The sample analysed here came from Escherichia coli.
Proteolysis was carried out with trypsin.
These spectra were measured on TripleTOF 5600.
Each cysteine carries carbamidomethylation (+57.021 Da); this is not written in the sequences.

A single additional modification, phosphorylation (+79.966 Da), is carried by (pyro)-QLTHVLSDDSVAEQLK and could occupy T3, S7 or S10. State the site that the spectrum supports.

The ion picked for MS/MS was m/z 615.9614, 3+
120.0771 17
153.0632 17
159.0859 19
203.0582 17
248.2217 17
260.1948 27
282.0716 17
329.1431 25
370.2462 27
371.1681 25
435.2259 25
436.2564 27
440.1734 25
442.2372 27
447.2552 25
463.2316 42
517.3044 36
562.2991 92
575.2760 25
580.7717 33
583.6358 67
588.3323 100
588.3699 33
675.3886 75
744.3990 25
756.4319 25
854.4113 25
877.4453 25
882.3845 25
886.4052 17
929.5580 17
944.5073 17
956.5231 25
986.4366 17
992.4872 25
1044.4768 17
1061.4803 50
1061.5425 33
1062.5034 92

Site assignment: S10 ((pyro)-QLTHVLSDDS(ph)VAEQLK). A modification at S10 accounts for y7+ at 854.4113, b8+ at 877.4453 and b9+ at 992.4872, whereas one at S7 does not. b4+ at 463.2316, b5+ at 562.2991 and b6+ at 675.3886 will fit S10 but will not fit T3.

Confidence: firm
Peak labels: 260.1948: y2+, 370.2462: y3-H2O+, 463.2316: b4+, 517.3044: y4+, 562.2991: b5+, 580.7717: b11-H3PO4++, 588.3323: y5+, 675.3886: b6+, 744.3990: b7-H2O+, 756.4319: y7-H3PO4+, 854.4113: y7+, 877.4453: b8+, 992.4872: b9+, 1061.4803: b10-H3PO4+